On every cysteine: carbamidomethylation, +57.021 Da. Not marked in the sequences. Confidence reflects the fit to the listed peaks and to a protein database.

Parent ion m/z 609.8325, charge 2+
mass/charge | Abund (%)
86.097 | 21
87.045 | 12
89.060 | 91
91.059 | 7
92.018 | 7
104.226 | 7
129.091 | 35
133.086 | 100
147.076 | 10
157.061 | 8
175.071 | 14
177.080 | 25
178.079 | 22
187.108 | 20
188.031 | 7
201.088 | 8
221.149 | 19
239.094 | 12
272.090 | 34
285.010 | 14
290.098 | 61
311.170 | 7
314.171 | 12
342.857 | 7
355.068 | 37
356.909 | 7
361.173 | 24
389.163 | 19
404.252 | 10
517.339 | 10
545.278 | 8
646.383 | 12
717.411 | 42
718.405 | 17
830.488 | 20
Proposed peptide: SSDVIAELKEK
Posterior probability: 0.99
Other possibilities: nothing close
Modified residues: none
Elemental formula: C52H91N13O20
Matched intensity: 39%
Cleavages seen: 7 of 10
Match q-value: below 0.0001
Neutral mass: 1217.650 Da
Residues the ladder does not order: K9-K11
Annotation: {"404.252": "y3", "517.339": "y4", "646.383": "y5", "717.411": "y6", "830.488": "y7", "175.071": "b2", "290.098": "b3", "389.163": "b4", "157.061": "b2-H2O", "272.090": "b3-H2O", "147.076": "a2", "361.173": "a4", "314.171": "IAE internal", "86.097": "Imm-L/I"}

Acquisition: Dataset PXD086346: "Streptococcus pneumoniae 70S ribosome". Sample species: Streptococcus pneumoniae TIGR4. The study checks for ribosomal protein bL27 and its N-terminal processing in purified 70S ribosomes of Streptococcus pneumoniae. Ribosomes from wild-type TIGR4 are compared with those from a TIGR4 mutant lacking the Prp protease, one run each. Conditions of this sample: strain: TIGR4; material: purified 70S ribosome; extract: in-gel trypsin digest, three gel slices. The proteins were cleaved with trypsin. The experiment used Q Exactive HF as its mass spectrometer.